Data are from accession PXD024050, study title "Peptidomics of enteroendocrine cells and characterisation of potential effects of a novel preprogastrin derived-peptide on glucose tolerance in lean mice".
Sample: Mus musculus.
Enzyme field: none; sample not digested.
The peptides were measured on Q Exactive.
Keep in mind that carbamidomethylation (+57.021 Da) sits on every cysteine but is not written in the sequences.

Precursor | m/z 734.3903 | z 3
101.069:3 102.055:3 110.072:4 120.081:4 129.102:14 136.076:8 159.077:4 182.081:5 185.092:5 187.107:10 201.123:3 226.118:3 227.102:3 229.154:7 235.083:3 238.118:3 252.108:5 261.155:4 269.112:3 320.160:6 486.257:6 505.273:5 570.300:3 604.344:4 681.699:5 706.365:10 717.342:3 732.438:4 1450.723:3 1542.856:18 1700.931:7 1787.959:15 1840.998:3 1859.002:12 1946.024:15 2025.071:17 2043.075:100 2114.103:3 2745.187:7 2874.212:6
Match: SAPSASGTPNKETAGLKVGVSSR (fairly high, 90%)
Modifications: none
Chemical formula: C91H157N29O34
Calculated mass: 2200.1448 Da
Explained intensity: 67%
Bond coverage: 10 of 22
Source protein: Caldesmon 1 (Cald1, E9QA15)
Location: 698-720
Neutral mass: 2200.149 Da
Residues the ladder does not order: G7-T8, P9-L16, G19-R23
Explained peaks:
ion	m/z
imm E	102.06
b2+	159.08
internal PS	185.09
internal VS	187.11
b3-H2O+	238.12
y5+	505.27
y6+	604.34
y21+++	681.70
y7+	732.44
y15+	1542.86
y17+	1700.93
y18+	1787.96
y19-H2O+	1841.00
y19+	1859.00
y20+	1946.02
y21-H2O+	2025.07
y21+	2043.08
y22+	2114.10